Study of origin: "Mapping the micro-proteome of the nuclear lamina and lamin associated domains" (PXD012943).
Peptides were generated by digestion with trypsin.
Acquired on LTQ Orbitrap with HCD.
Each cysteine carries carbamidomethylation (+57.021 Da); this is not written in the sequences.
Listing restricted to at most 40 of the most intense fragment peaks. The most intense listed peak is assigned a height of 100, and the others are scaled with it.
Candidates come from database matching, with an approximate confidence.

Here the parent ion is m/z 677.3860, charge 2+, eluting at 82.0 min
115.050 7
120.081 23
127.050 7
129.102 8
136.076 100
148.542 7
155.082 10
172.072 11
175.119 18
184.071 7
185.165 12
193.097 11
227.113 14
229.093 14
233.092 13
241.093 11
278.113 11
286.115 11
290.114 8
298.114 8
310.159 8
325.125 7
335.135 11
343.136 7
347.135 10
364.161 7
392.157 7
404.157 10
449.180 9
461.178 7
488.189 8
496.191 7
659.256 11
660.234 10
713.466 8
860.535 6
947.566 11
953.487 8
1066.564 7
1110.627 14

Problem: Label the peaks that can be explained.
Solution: Y immonium 136.076 | F immonium 120.081 | y1 175.119 | y9 1110.627 | b2-NH3 227.113 | y8 947.566 | b8 953.487 | y6 713.466 | b9 1066.564 | y7 860.535

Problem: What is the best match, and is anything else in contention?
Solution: SRYSFIQALIR
Estimated probability: 0.99

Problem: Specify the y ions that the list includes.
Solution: y1, y6, y7, y8 and y9.

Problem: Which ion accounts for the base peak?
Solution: The ion Y immonium accounts for m/z 136.076: the immonium ion of tyrosine.

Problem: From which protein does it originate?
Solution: MKIAA0225 protein (Nup205, Q6ZQG1), residues 2046 to 2056.

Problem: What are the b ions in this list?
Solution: b8 and b9.